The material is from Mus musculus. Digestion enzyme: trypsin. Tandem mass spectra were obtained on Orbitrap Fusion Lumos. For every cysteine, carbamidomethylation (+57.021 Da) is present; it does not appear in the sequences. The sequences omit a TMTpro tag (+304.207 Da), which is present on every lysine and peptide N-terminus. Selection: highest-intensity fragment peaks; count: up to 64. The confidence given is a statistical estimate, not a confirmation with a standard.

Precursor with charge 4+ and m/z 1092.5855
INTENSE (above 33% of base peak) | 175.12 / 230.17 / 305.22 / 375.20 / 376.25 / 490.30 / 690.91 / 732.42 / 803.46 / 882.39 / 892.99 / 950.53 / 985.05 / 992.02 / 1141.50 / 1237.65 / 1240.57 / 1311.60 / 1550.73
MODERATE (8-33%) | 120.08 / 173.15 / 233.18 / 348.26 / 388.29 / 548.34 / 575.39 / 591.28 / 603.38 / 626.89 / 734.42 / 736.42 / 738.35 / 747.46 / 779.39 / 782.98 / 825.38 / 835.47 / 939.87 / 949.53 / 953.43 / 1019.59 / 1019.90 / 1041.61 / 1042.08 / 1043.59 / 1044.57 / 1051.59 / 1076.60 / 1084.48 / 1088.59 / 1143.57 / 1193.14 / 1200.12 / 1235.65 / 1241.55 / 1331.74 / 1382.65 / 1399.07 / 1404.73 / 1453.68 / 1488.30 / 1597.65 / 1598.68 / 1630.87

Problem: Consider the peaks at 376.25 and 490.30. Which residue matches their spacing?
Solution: Taking the difference yields 114.05, in agreement with asparagine (N), residue mass 114.04.

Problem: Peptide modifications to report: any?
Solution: Negative.

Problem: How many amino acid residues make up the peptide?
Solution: Residues: 34.

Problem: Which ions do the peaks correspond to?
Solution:
175.12	y1 +R
375.20	y3 +AE
591.28	y5 +TD
738.35	y6 +F
825.38	y7 +S
882.39	y8 +G
953.43	y9 +A
1084.48	y10 +M
1141.50	y11 +G
1240.57	y12 +V
1311.60	y13 +A
1382.65	y14 +A
1453.68	y15 +A
1550.73	y16 +P
992.02	y17++ +K
1143.57	y20++ +TSD
1200.12	y21++ +I
1235.65	y22++ +A
376.25	b1 +A
490.30	b2 +N
603.38	b3 +L
732.42	b4 +E
803.46	b5 +A
950.53	b6 +F
1051.59	b7 +T
1237.65	b9 +AD
835.47	b10++ +K
892.99	b11++ +D
949.53	b12++ +I
985.05	b13++ +A
1193.14	b17++
939.87	b18+++ +K
1019.59	b21+++ +PAA
348.26	a1
575.39	a3
548.34	int DK
736.42	int TSDK
120.08	Imm-F
305.22	whole tag

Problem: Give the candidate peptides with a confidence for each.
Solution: ANLEAFTADKDIAITSDKPAAAVGMAGSFTDAER [0.99]

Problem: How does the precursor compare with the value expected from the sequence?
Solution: m/z (calc) = 1092.5807; error = +4.4 ppm.

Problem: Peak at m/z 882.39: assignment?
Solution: m/z 882.39 is labelled y8, which refers to the last 8 residues (GSFTDAER), charge 1+.